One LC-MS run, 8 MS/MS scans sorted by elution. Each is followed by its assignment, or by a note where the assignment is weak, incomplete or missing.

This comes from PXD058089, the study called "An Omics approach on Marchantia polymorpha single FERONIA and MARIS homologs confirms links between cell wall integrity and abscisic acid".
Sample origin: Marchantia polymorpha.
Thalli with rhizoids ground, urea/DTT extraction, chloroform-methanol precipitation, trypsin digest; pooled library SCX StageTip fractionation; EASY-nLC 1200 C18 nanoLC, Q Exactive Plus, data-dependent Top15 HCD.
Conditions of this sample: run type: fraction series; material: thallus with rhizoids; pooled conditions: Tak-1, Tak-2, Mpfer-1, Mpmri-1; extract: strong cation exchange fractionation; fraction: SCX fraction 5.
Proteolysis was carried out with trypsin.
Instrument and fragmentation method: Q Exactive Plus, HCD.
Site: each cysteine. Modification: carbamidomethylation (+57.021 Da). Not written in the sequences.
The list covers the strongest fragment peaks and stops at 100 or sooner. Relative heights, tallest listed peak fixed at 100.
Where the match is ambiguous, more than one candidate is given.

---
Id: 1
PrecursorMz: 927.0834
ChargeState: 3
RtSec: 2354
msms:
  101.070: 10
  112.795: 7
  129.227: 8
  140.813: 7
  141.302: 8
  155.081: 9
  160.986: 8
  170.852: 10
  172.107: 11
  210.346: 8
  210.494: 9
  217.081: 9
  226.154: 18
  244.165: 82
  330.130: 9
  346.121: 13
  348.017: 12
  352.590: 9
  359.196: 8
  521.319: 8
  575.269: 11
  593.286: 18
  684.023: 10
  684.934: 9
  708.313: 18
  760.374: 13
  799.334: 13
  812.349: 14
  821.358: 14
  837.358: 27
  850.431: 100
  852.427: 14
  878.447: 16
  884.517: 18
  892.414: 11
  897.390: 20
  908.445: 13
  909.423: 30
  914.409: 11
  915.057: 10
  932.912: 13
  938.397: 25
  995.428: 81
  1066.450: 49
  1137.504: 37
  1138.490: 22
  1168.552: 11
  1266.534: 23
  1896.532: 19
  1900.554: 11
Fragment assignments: y5 (593.286), y6 +D (708.313), y7 +E (837.358), y8 +T (938.397), y9 +G (995.428), y10 +A (1066.450), y11 +A (1137.504), y12 +E (1266.534), y18²⁺ (932.912), b8 (914.409), b15²⁺ (821.358), b17²⁺ +AA (892.414), y5-H2O (575.269), b8-NH3 (897.390), b15-H2O²⁺ (812.349), a1 (101.070), a2 (172.107), int(PG) (155.081), int(SE) (217.081), int(EEA) (330.130), int(SEE) (346.121)
Plausible peptides:
  QAAQEKEEPGVSEEEAAGTEDSETTR selected as M+1, 0.90
Formula: C110H176N32O52 | Theoretical neutral mass: 2777.2111 Da | Intensity explained: 46% | Bond coverage: 9 of 25 | Neutral mass: 2778.228 Da (M+1 peak)

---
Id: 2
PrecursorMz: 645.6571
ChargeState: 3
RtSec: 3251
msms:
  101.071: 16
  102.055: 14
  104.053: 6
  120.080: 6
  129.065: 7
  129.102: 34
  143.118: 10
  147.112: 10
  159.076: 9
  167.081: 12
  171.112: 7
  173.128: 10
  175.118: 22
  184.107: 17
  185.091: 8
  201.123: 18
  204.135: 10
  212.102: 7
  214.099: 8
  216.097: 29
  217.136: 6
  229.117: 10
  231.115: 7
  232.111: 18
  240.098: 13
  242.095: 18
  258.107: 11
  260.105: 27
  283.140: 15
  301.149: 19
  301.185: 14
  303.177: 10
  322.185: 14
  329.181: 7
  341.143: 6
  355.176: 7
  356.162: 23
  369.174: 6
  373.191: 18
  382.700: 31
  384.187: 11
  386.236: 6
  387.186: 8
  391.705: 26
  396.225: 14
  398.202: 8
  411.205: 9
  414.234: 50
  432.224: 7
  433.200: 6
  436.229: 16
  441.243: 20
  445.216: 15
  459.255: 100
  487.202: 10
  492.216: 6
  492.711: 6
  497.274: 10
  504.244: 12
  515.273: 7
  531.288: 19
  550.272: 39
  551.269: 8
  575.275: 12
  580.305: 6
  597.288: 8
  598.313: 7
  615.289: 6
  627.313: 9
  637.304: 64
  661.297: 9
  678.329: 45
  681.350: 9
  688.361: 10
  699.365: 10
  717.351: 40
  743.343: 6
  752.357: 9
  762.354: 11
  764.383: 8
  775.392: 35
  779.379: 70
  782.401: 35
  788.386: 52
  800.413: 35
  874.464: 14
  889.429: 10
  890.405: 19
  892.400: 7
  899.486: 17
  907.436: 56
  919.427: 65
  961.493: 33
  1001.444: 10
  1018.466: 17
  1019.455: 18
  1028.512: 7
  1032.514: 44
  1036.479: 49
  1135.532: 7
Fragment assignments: y1 +R (175.118), y2 +F (322.185), y3 +N (436.229), y4 +N (550.272), y5 +Q (678.329), y6 +T (779.379), y7 +Q (907.436), y8 +E (1036.479), b3 +N(deam)GK (301.149), b4 +I (414.234), b6 +PS (598.313), b7 +T (699.365), b8 +T (800.413), b9 +V (899.486), y5-NH3 (661.297), y6-NH3 (762.354), y7-H2O (889.429), y7-NH3 (890.405), y7-H2O²⁺ (445.216), y8-H2O (1018.466), y8-NH3 (1019.455), y13-H2O²⁺ (752.357), b3-H2O (283.140), b4-H2O (396.225), b6-H2O (580.305), b7-H2O (681.350), b8-H2O (782.401), b8-H2O²⁺ (391.705), b9-H2O²⁺ (441.243), a4 (386.236), int(PSTT) (387.186), immonium Q (101.071), immonium E (102.055), immonium F (120.080)
Plausible peptides:
  N(deam)GKIPSTTVEQTQNNFR, 0.98
Formula: C81H131N25O30 | Theoretical neutral mass: 1933.9494 Da | Error: +0.1 ppm | Intensity explained: 40% | Bond coverage: 13 of 16 | Neutral mass: 1933.949 Da

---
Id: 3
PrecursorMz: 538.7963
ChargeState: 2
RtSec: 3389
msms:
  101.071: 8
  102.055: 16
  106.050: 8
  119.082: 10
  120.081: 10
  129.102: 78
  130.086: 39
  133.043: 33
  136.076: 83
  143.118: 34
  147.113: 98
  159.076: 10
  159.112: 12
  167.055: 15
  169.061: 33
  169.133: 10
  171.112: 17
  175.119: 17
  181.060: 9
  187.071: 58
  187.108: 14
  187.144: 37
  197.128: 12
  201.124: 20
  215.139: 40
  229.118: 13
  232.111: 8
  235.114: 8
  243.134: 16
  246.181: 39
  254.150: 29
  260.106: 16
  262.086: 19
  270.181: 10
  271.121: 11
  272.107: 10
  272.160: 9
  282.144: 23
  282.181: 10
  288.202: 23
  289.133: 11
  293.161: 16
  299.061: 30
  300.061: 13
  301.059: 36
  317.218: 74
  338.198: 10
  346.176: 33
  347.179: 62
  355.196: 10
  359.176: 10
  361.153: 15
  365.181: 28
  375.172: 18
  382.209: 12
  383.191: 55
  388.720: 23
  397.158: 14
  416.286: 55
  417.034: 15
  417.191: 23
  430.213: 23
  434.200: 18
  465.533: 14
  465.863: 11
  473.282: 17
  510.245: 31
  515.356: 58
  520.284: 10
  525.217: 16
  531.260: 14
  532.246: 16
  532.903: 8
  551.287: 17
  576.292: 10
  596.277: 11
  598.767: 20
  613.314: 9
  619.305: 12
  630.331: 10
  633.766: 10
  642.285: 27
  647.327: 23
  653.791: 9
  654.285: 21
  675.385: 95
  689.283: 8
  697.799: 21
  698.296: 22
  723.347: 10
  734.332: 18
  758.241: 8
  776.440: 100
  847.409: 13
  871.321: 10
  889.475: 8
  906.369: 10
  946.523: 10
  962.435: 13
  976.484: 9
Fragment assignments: y1 +K (147.113), y2 +V (246.181), y3 +A (317.218), y4 +V (416.286), y5 +V (515.356), y6 +C (675.385), y6²⁺ (338.198), y7 +T (776.440), y7²⁺ (388.720), b2 +EG (187.071), y1-H2O (129.102), y1-NH3 (130.086), b2-H2O (169.061), b3-H2O (282.144), b4-H2O (383.191), b6-H2O (642.285), a1 (102.055), a2 (159.076), a3 (272.160), int(VVA) (270.181), int(CVV) (359.176), int(TCV) (361.153), int(LTC) (375.172), int(CVVA) (430.213), immonium C(cam) (133.043)
Plausible peptides:
  EGLTCVVAVK selected as M+1, 0.99
Formula: C46H82N12O15S | Theoretical neutral mass: 1074.5743 Da | Intensity explained: 44% | Bond coverage: 8 of 9 | Neutral mass: 1075.578 Da (M+1 peak)

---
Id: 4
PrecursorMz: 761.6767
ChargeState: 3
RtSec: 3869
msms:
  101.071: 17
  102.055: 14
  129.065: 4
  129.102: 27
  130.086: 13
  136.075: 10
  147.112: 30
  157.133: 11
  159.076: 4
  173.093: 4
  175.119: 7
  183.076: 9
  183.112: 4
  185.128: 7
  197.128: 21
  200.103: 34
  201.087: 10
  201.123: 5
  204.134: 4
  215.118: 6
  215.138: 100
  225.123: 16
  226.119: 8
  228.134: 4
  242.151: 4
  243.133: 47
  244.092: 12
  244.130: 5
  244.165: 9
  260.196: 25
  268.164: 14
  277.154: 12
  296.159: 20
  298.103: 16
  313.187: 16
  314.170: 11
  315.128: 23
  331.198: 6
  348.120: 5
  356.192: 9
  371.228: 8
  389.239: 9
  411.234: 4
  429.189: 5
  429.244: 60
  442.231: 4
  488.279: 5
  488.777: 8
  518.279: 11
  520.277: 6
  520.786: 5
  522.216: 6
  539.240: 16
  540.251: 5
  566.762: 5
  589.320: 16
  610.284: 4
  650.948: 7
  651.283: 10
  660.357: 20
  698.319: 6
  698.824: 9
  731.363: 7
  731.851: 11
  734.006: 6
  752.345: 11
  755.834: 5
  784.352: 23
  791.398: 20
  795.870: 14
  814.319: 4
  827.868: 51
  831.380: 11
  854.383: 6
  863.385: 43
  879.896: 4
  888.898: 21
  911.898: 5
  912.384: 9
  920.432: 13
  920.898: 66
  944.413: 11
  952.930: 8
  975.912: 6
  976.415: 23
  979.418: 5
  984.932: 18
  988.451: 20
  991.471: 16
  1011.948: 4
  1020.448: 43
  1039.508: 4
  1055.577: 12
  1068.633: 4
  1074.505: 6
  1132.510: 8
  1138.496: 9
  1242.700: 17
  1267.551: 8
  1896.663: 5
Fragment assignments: y1 +K (147.112), y2 +I (260.196), y3 +E (389.239), y4 +E (518.279), y5 +A (589.320), y6 +A (660.357), y7 +M (791.398), y8 +E (920.432), y9 +A (991.471), y10 +M(ox) (1138.496), y11 +E (1267.551), y12²⁺ +K (698.319), y13²⁺ +D (755.834), y14²⁺ +G (784.352), y15²⁺ +S (827.868), y16²⁺ +A (863.385), y17²⁺ +D (920.898), y18²⁺ +Q (984.932), y19²⁺ +A (1020.448), b2 +EL (243.133), b3 +A (314.170), b4 +Q (442.231), y1-H2O (129.102), y1-NH3 (130.086), y3-H2O (371.228), y10-CH4SO (1074.505), y15-CH4SO²⁺ (795.870), y16-CH4SO²⁺ (831.380), y16-H2O²⁺ (854.383), y17-CH4SO²⁺ (888.898), y17-H2O²⁺ (911.898), y17-NH3²⁺ (912.384), y18-CH4SO²⁺ (952.930), y18-H2O²⁺ (975.912), y18-NH3²⁺ (976.415), y19-CH4SO²⁺ (988.451), y19-NH3²⁺ (1011.948), b2-H2O (225.123), b3-H2O (296.159), b5-H2O (539.240), b6-H2O (610.284), a1 (102.055), a2 (215.138), int(LA-CO) (157.133), int(AS) (159.076), int(AE-CO) (173.093), int(AE-H2O) (183.076), int(LA) (185.128), int(AQ) (200.103), int(AE) (201.087), int(QD) (244.092), int(DK) (244.130), int(LAQ) (313.187), int(AQD) (315.128), int(EM(ox)A) (348.120), immonium Q (101.071), y12²⁺ M+1 (698.824)
Plausible peptides:
  ELAQDASGDKEM(ox)AEMAAEEIK selected as M+1, 0.99
Formula: C92H152N24O39S2 | Theoretical neutral mass: 2281.0090 Da | Intensity explained: 73% | Bond coverage: 19 of 20 | Neutral mass: 2282.008 Da (M+1 peak)

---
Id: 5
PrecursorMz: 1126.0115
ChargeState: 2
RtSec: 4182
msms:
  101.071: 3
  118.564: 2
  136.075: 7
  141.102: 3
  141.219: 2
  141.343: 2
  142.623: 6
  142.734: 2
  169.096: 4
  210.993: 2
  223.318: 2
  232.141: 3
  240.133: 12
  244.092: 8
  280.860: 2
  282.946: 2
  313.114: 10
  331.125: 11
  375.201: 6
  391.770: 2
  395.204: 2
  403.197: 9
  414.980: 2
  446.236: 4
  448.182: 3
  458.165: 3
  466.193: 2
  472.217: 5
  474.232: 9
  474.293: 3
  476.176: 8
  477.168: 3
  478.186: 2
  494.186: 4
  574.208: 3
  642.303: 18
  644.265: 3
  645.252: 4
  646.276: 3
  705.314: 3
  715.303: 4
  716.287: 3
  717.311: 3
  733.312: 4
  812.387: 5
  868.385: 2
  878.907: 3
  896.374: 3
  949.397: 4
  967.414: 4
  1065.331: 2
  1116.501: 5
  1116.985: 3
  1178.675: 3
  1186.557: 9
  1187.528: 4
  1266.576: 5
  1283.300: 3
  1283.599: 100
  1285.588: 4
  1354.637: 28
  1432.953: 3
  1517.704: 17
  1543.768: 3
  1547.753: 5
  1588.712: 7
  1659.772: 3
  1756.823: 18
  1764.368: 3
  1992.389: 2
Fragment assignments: y2 +GR (232.141), y3 +Y (395.204), y8 (812.387), y11 +PYN (1186.557), y12 +P (1283.599), y12²⁺ (642.303), y13 +A (1354.637), y14 +Y (1517.704), y16 +AA (1659.772), y17 +P (1756.823), y17²⁺ (878.907), b2 +QD (244.092), b3 +S (331.125), b4 +Y (494.186), b7 +PAA (733.312), b8 +Y (896.374), b9 +A (967.414), y12-NH3 (1266.576), b3-H2O (313.114), b4-H2O (476.176), b5-NH3 (574.208), b6-H2O (644.265), b6-NH3 (645.252), b7-H2O (715.303), b7-NH3 (716.287), b9-H2O (949.397), a1 (101.071), a4 (466.193), a7 (705.314), a8 (868.385), parent-H2O²⁺ (1116.501), parent-NH3²⁺ (1116.985), int(PA-CO) (141.102), int(PA) (169.096), int(PAA) (240.133), int(YPAA) (403.197), int(PPYN) (472.217), int(PAAYA) (474.232), immonium Y (136.075)
Plausible peptides:
  QDSYPAAYAPPYNGATSTYGR selected as M+1, 0.99
Formula: C100H140N26O34 | Theoretical neutral mass: 2249.0025 Da | Intensity explained: 78% | Bond coverage: 11 of 20 | Neutral mass: 2250.008 Da (M+1 peak)

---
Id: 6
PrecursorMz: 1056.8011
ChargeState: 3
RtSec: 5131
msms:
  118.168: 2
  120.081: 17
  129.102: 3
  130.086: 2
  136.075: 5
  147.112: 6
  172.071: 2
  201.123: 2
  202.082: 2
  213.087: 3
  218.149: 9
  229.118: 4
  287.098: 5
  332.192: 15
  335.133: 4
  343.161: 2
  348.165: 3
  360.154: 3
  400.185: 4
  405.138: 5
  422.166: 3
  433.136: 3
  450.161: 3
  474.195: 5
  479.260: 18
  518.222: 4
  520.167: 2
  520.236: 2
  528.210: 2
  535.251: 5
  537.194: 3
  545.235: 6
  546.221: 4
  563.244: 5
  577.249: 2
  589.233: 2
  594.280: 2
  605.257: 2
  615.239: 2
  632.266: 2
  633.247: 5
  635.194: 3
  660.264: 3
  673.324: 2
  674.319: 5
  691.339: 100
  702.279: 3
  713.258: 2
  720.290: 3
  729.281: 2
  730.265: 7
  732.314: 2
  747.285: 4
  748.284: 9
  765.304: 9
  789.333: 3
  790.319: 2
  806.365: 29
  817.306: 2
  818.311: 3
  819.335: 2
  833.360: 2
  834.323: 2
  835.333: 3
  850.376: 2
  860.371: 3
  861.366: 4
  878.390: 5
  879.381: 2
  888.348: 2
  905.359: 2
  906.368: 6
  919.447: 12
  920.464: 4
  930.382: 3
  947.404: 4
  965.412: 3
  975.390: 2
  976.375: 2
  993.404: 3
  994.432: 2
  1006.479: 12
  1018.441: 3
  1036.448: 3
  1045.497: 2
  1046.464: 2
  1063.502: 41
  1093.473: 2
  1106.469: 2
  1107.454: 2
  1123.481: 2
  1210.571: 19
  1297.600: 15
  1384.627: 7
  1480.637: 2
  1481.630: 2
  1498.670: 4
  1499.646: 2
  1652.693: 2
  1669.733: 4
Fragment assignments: y1 +K (147.112), y2 +A (218.149), y3 +N (332.192), y4 +F (479.260), y5 +D (594.280), y6 +P (691.339), y7 +D (806.365), y8 +L (919.447), y9 +S (1006.479), y10 +G (1063.502), y11 +F (1210.571), y12 +S (1297.600), y13 +S (1384.627), y20²⁺ (994.432), b2 +ID (229.118), b3 +N (343.161), b4 +G (400.185), b5 +Y (563.244), b7 +SD (765.304), b8 +L (878.390), b9 +S (965.412), b10 +A (1036.448), b11 +S (1123.481), y1-H2O (129.102), y1-NH3 (130.086), y6-H2O (673.324), y6-NH3 (674.319), y7-NH3 (789.333), y10-H2O (1045.497), y10-NH3 (1046.464), y23-NH3²⁺ (1093.473), b5-H2O (545.235), b5-NH3 (546.221), b6-H2O (632.266), b6-NH3 (633.247), b7-H2O (747.285), b7-NH3 (748.284), b8-H2O (860.371), b8-NH3 (861.366), b9-H2O (947.404), b10-H2O (1018.441), b11-NH3 (1106.469), b16-H2O (1480.637), b18-NH3 (1652.693), a2 (201.123), a5 (535.251), int(NG) (172.071), int(NS) (202.082), int(DP) (213.087), int(DNG) (287.098), int(NGY) (335.133), int(PDF) (360.154), int(NGYS) (422.166), int(DNGY) (450.161), int(PDFN) (474.195), immonium F (120.081), immonium Y (136.075), b16-H2O M+1 (1481.630)
Plausible peptides:
  IDNGYSDLSASGGGGFGNNSSFGSLDPDFNAK selected as M+1, 0.99
Formula: C135H195N37O52 | Theoretical neutral mass: 3166.3752 Da | Intensity explained: 79% | Bond coverage: 23 of 31 | Neutral mass: 3167.381 Da (M+1 peak)

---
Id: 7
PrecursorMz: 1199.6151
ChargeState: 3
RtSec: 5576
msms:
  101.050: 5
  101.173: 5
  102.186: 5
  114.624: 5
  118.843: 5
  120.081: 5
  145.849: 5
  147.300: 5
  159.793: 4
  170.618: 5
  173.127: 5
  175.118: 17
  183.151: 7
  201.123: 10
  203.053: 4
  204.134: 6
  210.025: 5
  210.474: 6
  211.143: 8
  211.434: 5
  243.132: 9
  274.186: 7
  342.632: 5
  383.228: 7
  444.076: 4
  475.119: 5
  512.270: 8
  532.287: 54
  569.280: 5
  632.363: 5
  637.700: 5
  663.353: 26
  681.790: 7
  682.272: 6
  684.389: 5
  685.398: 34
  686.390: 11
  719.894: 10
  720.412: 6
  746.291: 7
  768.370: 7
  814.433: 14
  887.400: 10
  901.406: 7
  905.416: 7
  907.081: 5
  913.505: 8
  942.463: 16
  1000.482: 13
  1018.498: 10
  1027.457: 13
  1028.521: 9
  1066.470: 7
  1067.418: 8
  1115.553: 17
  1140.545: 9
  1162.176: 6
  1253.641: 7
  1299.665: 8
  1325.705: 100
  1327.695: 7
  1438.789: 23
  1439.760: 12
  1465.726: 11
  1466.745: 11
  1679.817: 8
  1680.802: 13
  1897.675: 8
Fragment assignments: y1 +R (175.118), y2 +V (274.186), y6 (685.398), y7 +E (814.433), y8 +V (913.505), y9 +D (1028.521), y12 +PLS (1325.705), y12²⁺ (663.353), y13 +L (1438.789), y13²⁺ (719.894), b2 +TV (201.123), b9 (905.416), b10 +L (1018.498), b11 +P (1115.553), b13 +AI (1299.665), b9-H2O (887.400), b10-H2O (1000.482), a2 (173.127), int(LP) (211.143), int(EL) (243.132), int(PLSDV) (512.270)
Plausible peptides:
  TVLNSSSSELPAIASEQASGDILPLSDVEPTNVVR selected as M+1, 0.85
  something unlisted, 0.15
Formula: C153H255N41O58 | Theoretical neutral mass: 3594.8265 Da | Intensity explained: 49% | Bond coverage: 13 of 34 | Neutral mass: 3595.823 Da (M+1 peak)

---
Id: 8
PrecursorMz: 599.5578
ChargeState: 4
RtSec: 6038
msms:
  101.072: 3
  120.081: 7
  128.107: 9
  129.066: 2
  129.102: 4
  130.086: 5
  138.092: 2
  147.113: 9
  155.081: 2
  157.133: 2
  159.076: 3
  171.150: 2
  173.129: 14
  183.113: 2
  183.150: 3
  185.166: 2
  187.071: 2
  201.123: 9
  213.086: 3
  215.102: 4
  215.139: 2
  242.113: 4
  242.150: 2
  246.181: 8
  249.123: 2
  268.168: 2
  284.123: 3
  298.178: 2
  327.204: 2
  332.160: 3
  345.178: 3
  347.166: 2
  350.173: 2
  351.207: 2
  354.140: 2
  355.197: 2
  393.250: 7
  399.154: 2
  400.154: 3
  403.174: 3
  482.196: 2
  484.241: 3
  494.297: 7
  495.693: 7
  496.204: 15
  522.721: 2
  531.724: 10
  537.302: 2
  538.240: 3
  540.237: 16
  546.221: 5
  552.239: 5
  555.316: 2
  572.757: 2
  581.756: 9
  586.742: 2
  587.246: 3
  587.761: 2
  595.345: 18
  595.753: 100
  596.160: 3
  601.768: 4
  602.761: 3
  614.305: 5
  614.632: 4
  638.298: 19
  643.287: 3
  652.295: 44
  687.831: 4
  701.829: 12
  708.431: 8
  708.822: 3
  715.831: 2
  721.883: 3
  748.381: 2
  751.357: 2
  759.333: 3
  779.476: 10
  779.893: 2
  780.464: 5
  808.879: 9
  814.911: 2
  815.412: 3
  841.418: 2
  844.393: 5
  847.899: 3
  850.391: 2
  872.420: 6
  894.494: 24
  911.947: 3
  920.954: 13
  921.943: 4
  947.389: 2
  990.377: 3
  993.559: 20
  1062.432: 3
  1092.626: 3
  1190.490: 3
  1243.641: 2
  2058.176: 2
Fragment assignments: none
Plausible peptides: unidentified
Neutral mass: 2394.202 Da